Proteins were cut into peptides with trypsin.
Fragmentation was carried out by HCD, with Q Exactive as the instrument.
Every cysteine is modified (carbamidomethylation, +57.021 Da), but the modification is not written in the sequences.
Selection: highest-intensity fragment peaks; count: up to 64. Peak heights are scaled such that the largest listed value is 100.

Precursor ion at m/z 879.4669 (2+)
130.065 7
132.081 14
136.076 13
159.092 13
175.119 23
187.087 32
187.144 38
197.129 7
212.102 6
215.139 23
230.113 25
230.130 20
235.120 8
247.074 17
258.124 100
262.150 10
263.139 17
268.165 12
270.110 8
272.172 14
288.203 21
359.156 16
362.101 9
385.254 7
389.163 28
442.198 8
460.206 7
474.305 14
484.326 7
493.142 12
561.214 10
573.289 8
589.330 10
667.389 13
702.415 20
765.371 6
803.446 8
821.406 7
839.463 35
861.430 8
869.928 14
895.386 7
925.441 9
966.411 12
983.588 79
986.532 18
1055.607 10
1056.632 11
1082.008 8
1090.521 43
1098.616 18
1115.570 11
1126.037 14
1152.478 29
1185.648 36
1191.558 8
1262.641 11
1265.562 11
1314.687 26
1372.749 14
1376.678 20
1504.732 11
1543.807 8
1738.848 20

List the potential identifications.
TITQESDPAILDLVSR, 99%

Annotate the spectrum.
175.119 = y_1, 262.150 = y_2, 474.305 = y_4, 589.330 = y_5, 702.415 = y_6, 983.588 = y_9, 1098.616 = y_10, 1185.648 = y_11, 1314.687 = y_12, 1543.807 = y_14, 215.139 = b_2, 573.289 = b_5, 197.129 = b_2-H2O, 187.144 = a_2, 359.156 = int(TQE)
Likely interfering peptide: AWMAPTDQPHQNFEFPEEVLPR [z=3] - 258.124 = b_2, 272.172 = y_2, 385.254 = y_3, 389.163 = b_3, 484.326 = y_4, 839.463 = y_7, 986.532 = y_8, 1115.570 = y_9, 1262.641 = y_10, 1376.678 = y_11, 1738.848 = y_14